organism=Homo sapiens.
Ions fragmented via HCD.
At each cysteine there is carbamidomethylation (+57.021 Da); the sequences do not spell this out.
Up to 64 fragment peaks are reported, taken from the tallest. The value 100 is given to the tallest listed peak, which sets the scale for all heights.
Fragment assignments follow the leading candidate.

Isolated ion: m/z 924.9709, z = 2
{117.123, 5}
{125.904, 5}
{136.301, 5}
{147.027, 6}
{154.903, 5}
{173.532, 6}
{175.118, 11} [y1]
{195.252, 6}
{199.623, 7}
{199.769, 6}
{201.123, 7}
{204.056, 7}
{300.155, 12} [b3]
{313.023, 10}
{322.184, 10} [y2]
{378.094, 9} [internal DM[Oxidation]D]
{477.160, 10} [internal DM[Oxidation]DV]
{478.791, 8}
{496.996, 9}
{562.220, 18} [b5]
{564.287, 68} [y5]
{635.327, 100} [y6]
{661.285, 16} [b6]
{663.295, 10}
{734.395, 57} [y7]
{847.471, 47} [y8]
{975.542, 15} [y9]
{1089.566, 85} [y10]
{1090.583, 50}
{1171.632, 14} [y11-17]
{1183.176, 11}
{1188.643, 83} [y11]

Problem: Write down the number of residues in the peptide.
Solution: Its length is 17 residues.

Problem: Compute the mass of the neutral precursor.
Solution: It is 1847.927 Da, since (m/z − 1.00728) × 2 gives that value.

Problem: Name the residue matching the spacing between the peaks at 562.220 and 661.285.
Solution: The two peaks differ by 99.065; this matches valine (V), residue mass 99.068.

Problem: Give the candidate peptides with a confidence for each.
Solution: LADM[Oxidation]DVVNQLVAGGQFR - 99%

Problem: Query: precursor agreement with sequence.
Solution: By calculation the m/z is 924.9673, which means an error of +3.9 ppm.

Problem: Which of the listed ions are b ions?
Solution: b3, b5 and b6.

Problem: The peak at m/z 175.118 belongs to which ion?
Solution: The peak at m/z 175.118 is the ion y1, which here means the last residue (R), charge 1+.